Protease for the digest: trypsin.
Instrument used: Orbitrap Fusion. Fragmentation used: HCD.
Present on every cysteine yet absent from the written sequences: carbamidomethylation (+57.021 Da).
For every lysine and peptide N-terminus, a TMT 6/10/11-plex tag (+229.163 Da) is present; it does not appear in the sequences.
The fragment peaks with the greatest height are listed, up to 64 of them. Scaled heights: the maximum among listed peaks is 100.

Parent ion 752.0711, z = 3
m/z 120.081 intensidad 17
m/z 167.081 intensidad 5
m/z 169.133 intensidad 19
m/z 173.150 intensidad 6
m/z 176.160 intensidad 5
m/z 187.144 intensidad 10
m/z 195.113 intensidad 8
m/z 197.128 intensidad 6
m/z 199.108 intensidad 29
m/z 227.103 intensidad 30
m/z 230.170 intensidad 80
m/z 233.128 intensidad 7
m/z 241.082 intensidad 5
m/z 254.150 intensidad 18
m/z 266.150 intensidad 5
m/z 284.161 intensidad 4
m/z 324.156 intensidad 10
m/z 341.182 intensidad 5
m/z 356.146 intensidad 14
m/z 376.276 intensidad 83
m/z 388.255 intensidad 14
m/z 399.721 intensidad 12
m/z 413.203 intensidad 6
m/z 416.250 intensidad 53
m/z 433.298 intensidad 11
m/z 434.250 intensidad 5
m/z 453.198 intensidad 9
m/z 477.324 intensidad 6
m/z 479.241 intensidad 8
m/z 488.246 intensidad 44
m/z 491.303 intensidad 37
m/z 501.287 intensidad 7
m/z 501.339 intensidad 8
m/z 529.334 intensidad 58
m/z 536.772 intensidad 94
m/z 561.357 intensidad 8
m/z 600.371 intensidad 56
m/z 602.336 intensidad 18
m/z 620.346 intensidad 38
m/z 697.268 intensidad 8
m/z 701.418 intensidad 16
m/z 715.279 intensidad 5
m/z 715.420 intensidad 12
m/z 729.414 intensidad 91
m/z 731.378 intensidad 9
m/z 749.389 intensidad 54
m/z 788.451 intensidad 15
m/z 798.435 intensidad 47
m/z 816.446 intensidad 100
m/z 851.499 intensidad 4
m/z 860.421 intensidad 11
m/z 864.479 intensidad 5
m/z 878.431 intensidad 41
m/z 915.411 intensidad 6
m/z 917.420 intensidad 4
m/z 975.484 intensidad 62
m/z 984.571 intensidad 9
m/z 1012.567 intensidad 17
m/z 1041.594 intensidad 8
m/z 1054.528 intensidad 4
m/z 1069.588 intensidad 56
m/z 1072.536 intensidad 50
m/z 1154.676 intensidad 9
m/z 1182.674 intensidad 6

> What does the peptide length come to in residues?
16 residues long.

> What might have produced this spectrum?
{"WLAESPVGLPPEEEDK": "almost certain, 99%"}

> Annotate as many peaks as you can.
internal PV-CO 169.133
internal PP 195.113
internal PV 197.128
internal PE-CO 199.108
internal PE 227.103
tag ion 230.170
internal PVG 254.150
internal SPV-H2O 266.150
internal SPV 284.161
internal PPE 324.156
internal SPVG 341.182
internal PEE 356.146
y1 376.276
a1 388.255
internal ESPV 413.203
b1 416.250
internal PPEE 453.198
y6-H2O²⁺ 479.241
y6²⁺ 488.246
y2 491.303
a2 501.339
b2 529.334
y7²⁺ 536.772
b3 600.371
y3-H2O 602.336
y3 620.346
internal PPEEED 697.268
a4 701.418
b4 729.414
y4-H2O 731.378
y4 749.389
a5 788.451
b5-H2O 798.435
b5 816.446
y5-H2O 860.421
y5 878.431
y6 975.484
a7 984.571
b7 1012.567
a8 1041.594
y7-H2O 1054.528
b8 1069.588
y7 1072.536
a9 1154.676
b9 1182.674

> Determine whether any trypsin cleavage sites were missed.
No.

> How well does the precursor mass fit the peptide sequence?
From the calculated m/z, 752.0718, an error of -0.9 ppm follows.